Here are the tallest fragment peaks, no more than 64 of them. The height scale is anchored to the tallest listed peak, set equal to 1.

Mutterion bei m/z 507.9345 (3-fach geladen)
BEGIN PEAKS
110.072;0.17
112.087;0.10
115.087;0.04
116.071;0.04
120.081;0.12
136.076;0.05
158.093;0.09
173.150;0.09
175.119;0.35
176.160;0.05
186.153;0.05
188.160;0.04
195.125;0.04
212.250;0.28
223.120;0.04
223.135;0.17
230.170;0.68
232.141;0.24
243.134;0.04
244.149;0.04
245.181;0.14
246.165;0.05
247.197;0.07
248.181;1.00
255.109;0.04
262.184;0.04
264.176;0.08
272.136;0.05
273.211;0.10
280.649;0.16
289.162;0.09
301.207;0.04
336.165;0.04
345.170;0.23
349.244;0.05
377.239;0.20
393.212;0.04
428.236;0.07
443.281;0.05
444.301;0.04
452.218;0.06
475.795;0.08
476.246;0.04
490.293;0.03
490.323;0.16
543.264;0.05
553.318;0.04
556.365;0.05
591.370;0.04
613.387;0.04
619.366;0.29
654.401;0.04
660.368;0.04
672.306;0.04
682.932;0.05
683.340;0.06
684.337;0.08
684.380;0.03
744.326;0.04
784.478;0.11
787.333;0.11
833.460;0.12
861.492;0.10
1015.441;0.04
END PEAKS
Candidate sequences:
#1 [TMT6plex]-FLEVDEDRNR - secure
Modified residues: a TMT 6/10/11-plex tag on the N-terminus
Chemical formula: C62[13C]4H105N18[15N]O22
Mass error: +2.0 ppm
Bond coverage: 8 of 9
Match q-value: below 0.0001
Source protein: Small ribosomal subunit protein bS1 (rpsA, P46228)
Location: 168-177
Taxon: Synechococcus sp.
Observed mass: 1520.782 Da
Fragment matches:
ion	m/z
intact tag	230.170
y1	175.119
b3	619.366
y5²⁺	345.170
b1	377.239
y3²⁺	223.135
b2	490.323
y4²⁺	280.649
imm F	120.081
b5	833.460
y6-NH3	787.333
imm R-NH3	112.087
y1-NH3	158.093
y2	289.162
y3-NH3	428.236
y7²⁺	452.218
y2-NH3	272.136
a1	349.244
y4-NH3	543.264
y5-NH3	672.306
a3	591.370
y5-H2O²⁺	336.165
y8-NH3	1015.441

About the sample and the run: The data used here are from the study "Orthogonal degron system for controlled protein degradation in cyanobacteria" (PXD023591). The sample comes from Synechococcus elongatus PCC 7942 = FACHB-805. The study installs and optimizes an orthogonal degron system for inducible, controlled protein degradation in the cyanobacterium Synechococcus elongatus PCC 7942. Proteome-wide effects were assessed by TMT-labelled quantitative proteomics comparing uninduced cultures with cultures induced for 2 h and 4 h, three replicates each, all multiplexed in one run. Sample details: strain: PCC 7942; method: TMT labelling, nanoLC-MS/MS Q Exactive HF-X, HCD DDA; mixed conditions: uninduced, 2 h induced, 4 h induced degron system (3 replicates each). The proteins were cleaved with trypsin.